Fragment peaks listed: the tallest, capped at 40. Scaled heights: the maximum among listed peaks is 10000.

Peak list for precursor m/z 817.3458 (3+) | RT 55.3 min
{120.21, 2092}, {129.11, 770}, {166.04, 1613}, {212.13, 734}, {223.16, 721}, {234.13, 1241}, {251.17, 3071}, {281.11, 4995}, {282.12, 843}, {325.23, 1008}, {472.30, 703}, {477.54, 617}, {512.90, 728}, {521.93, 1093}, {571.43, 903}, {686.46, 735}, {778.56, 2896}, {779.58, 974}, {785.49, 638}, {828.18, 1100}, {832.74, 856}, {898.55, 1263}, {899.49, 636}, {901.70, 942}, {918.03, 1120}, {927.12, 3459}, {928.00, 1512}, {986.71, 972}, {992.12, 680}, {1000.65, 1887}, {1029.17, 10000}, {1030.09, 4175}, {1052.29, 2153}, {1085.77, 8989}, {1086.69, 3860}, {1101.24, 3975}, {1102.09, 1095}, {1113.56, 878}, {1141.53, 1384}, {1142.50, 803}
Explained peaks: 281.11: y2 +FD; 251.17: b4++; 832.74: b14++; 898.55: b15++ +M; 927.12: b16++ +G; 1000.65: b17++ +F; 1029.17: b18++ +G; 686.46: b18+++; 1085.77: b19++ +L; 918.03: b16-H2O++; 120.21: F immonium
Sequences that fit:
1. KDEKKEESEESDDDMGFGLFD 90%
Mods: none
Bond coverage: 7 of 20
Observed mass: 2449.016 Da
Residues whose order the peaks leave open: K1-K4, K5-D14, F20-D21

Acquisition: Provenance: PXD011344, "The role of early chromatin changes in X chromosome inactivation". Taxon: Mus musculus. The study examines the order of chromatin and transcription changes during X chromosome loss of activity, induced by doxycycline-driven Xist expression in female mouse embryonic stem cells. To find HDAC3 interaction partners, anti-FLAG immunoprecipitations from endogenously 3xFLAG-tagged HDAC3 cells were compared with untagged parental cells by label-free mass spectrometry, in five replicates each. Digestion protease: trypsin. Instrument: Orbitrap Fusion; fragmentation: HCD. MS2 resolution: low (0.5 m/z tolerance).